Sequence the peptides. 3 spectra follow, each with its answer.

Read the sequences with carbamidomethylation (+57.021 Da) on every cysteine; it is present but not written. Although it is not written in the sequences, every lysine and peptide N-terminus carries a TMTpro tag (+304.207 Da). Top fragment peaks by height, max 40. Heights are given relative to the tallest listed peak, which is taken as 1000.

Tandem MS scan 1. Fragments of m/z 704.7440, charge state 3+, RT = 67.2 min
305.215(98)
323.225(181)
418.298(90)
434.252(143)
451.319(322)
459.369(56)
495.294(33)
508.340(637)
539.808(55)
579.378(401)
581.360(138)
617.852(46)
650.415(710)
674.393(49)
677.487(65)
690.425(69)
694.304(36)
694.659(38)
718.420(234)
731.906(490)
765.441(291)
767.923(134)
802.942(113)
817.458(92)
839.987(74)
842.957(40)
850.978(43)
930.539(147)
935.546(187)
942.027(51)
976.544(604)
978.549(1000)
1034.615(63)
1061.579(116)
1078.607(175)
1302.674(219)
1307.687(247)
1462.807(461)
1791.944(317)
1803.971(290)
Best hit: EMRILMVGLDAAGK [very high]
Formula: C80[13C]14H164N20[15N]4O25S2 | Bond coverage: 9 of 13 | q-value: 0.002 | Stretches of unproven order: M2-M6
Marked peaks:
650.42: y4
508.34: y2
731.91: b10^2
1462.81: b10
579.38: y3
451.32: y1
765.44: y5
935.55: y7
1078.61: b6
930.54: b5-NH3
434.25: b1
1061.58: b6-NH3
802.94: b12^2
305.22: whole tag
817.46: b4-NH3
839.99: y13^2
1034.62: y8
539.81: b6^2
674.39: b9^2
617.85: b8^2

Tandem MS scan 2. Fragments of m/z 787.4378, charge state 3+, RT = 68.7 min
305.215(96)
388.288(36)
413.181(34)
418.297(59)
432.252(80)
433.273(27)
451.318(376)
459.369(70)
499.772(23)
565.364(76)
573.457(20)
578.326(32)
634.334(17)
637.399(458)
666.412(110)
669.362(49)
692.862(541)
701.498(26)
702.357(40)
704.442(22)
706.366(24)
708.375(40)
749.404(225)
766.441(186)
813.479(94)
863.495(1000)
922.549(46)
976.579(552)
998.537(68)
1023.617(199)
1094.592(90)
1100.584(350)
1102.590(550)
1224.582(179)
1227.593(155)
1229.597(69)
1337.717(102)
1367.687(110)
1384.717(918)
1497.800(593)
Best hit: LFRFASENDLPEWK [very high]
Formula: C98[13C]14H168N22[15N]4O29 | Bond coverage: 8 of 13 | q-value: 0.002 | Stretches of unproven order: R3-E7, N8-D9
Marked peaks:
863.50: y4
1384.72: b9
1497.80: b10
976.58: y5
692.86: b9^2
637.40: y2
451.32: y1
749.40: b10^2
766.44: y3
1367.69: b9-NH3
305.22: whole tag
432.25: y4^2
565.36: b2
418.30: b1
922.55: b5-NH3
702.36: y9-H2O^2
413.18: int PEW
578.33: b7^2
704.44: b3-NH3

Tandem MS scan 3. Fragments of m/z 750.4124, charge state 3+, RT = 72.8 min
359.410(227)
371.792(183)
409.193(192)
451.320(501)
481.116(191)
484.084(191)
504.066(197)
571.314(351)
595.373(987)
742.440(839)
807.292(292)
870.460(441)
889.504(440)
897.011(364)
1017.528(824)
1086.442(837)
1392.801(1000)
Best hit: HEIGEFPVFFFGSK [very high]
Formula: C97[13C]14H159N19[15N]4O26 | Bond coverage: 7 of 13 | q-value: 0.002 | Stretches of unproven order: H1-E2, I3-E5, P7-F9, G12-S13
Marked peaks:
595.37: y3
742.44: y4
1017.53: b6
451.32: y1
870.46: b5
889.50: y5
571.31: b2

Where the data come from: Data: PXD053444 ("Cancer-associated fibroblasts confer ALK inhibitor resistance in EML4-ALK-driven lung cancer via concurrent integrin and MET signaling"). The analysed material came from Homo sapiens. The study asks how cancer-associated fibroblasts make EML4-ALK-driven non-small cell lung cancer cells resistant to ALK kinase inhibitors. Cell-type-specific labelling with amino acid precursors (CTAP) was combined with TMTpro 16-plex expression proteomics to compare cancer cells in monoculture and in coculture with fibroblasts, treated with vehicle (DMSO) or an ALK inhibitor, with 4 replicates each. All runs here are high-pH fractions of one multiplexed pool. Conditions of this sample: run type: fraction series; extract: whole proteome (no phospho-enrichment); tmt channels: vehicle (DMSO) or ALK inhibitor (AL1), monoculture or coculture with fibroblasts, 4 replicates each; fraction: 24. The protein sample was treated with trypsin for digestion. Note that the instrument was Q Exactive.